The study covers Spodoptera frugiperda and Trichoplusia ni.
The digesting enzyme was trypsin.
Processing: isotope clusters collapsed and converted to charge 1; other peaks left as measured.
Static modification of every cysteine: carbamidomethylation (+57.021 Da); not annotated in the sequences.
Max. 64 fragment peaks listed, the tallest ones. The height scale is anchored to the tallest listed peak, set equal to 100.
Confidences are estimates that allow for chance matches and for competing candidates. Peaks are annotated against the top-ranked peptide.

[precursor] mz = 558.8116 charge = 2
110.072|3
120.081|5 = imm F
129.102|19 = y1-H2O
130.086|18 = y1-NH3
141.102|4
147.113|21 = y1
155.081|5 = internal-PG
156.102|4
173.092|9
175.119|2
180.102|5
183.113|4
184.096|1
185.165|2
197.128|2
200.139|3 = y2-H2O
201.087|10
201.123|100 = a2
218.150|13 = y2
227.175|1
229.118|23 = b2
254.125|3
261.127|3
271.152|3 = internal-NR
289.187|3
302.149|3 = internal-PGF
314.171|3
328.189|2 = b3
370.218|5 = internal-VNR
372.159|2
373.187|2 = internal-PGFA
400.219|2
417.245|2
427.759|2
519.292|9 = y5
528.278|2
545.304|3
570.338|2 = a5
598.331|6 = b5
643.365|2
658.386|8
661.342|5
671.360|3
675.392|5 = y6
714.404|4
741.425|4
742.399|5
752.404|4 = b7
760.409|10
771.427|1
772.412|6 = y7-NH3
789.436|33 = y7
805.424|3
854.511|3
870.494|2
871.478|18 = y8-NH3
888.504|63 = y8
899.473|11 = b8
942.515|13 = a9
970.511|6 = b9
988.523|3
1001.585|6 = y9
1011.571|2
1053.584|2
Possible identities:
1) DIVNRPGFAK - very strong
Modified residues: none; Elemental formula: C50H81N15O14; Theoretical neutral mass: 1115.6087 Da; Mass error: -0.1 ppm; Intensity explained: 75%; Backbone bonds with an ion: 8 of 9; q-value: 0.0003; Neutral mass: 1115.609 Da; Residues the ladder does not order: P6-G7